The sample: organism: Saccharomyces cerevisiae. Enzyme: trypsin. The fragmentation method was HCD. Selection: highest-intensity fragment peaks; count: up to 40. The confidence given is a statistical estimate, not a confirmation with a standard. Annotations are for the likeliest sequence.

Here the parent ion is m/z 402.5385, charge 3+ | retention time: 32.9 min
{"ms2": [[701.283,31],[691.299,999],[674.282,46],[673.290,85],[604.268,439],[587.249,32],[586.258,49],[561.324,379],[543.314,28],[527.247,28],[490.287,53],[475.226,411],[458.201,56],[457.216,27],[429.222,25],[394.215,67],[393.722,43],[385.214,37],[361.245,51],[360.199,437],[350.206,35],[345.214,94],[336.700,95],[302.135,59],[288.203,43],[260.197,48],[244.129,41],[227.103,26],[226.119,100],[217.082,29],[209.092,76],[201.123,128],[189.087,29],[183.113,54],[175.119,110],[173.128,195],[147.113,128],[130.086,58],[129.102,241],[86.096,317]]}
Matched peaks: y1 = 147.11, b8^2 = 429.22, y1-H2O = 129.10, y1-NH3 = 130.09, imm L/I = 86.10
Leading candidate: IVNEASDKDSK
Reliability: toss-up
Close rivals: none in contention